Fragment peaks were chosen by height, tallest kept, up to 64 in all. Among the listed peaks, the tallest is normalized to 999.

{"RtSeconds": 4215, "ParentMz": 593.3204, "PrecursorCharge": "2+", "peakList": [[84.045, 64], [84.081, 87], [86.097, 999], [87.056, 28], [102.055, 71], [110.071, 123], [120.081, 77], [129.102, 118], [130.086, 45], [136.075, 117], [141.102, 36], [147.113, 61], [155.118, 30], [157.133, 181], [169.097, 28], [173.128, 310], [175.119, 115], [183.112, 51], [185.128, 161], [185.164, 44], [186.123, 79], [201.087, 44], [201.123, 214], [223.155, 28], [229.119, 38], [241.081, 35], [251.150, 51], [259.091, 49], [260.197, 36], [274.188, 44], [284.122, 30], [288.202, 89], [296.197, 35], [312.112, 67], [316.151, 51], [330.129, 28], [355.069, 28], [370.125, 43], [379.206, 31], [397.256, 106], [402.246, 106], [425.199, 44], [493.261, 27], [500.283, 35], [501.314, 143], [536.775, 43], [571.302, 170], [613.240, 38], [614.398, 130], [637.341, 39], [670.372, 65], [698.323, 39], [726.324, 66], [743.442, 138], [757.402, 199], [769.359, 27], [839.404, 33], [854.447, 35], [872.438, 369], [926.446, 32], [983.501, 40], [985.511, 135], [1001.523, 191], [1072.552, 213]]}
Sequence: LSLDSVC(pam)HLK - 0.90
Formula: C51H88N14O16S
Calculated monoisotopic mass: 1184.6223 Da
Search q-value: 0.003
Source protein: Galectin domain-containing protein (MEDL_66897, A0A8S3VNS3)
Species: Mytilus edulis
Neutral mass: 1184.626 Da
Order taken from the database: none
Assignments:
y1 147.113
y2 260.197
y3 397.256
y4 571.302
y5 670.372
y6 757.402
y6^2+ 379.206
y7 872.438
y8 985.511
y8^2+ 493.261
y9 1072.552
y9^2+ 536.775
b2 201.123
b8 926.446
y1-18 129.102
y1-17 130.086
b2-18 183.112
b3-18 296.197
a2 173.128
internal HL-28 223.155
internal LD 229.119
internal HL 251.150
internal C(pam)H 312.112
internal SLD 316.151
internal C(pam)HL 425.199
imm(K-17) 84.081
imm(L/I) 86.097
imm(H) 110.071

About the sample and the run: This one is from Mytilus edulis. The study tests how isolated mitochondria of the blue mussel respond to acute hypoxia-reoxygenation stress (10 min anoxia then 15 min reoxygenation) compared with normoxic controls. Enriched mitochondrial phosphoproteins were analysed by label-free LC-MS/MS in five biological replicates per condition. Sample conditions: material: digestive gland mitochondria; extract: phosphoprotein enrichment; treatment: hypoxia-reoxygenation (10 min anoxia, 15 min reoxygenation). Proteins were cut into peptides with trypsin. Instrument = Q Exactive.